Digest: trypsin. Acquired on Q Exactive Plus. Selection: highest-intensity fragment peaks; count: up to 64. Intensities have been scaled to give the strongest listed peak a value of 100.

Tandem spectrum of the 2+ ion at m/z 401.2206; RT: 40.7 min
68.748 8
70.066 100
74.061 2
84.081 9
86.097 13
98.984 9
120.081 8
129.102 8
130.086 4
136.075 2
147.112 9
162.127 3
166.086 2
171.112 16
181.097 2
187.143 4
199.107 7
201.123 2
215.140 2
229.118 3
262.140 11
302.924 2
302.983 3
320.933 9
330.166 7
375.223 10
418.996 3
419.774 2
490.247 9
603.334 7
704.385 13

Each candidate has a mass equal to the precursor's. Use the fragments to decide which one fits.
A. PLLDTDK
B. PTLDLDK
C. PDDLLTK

B

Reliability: 99%
Peak assignments: 70.066 [Imm-P], 74.061 [Imm-T], 84.081 [Imm-K-NH3], 86.097 [Imm-L/I], 129.102 [y1-H2O+], 130.086 [y1-NH3+], 147.112 [y1+], 171.112 [a2+], 181.097 [b2-H2O+], 187.143 [internal TL-CO], 199.107 [b2+], 201.123 [internal LD-CO], 215.140 [internal TL], 229.118 [internal LD], 262.140 [y2+], 330.166 [internal TLD], 375.223 [y3+], 490.247 [y4+], 603.334 [y5+], 704.385 [y6+]